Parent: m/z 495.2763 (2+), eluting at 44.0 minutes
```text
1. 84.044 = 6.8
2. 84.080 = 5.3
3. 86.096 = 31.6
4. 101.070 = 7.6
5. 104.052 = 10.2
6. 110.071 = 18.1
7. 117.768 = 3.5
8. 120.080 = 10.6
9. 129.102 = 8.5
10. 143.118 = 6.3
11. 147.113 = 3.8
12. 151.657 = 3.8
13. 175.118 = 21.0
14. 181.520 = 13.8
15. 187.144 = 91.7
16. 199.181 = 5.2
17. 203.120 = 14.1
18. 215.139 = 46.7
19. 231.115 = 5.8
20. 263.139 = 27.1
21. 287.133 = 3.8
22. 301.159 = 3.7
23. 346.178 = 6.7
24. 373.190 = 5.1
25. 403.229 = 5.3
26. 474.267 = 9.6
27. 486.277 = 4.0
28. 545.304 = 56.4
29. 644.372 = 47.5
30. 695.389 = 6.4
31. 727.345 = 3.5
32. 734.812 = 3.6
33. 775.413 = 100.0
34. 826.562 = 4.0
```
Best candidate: TLMVAAVER (prob. 99%)
Modifications: none
Molecular formula: C42H76N12O13S
Mass error: +0.5 ppm
Cleavages seen: 6 of 8
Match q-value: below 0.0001
Protein: Splicing factor 3b, subunit 3, putative (TGME49_230960, A0A125YIG4)
Location: 129-137
Taxon: Toxoplasma gondii
Identified fragments: 775.41 -> y7+, 187.14 -> a2+, 545.30 -> y5+, 644.37 -> y6+, 215.14 -> b2+, 86.10 -> immonium L/I, 175.12 -> y1+, 203.12 -> int MV-CO, 104.05 -> immonium M, 474.27 -> y4+, 84.04 -> immonium E-H2O, 346.18 -> b3+, 231.12 -> int MV, 403.23 -> y3+, 373.19 -> int MVAA, 287.13 -> y2-NH3+

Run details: The sample was obtained from Toxoplasma gondii ME49. Peptides were generated by digestion with trypsin. The peptides were measured on Orbitrap Eclipse.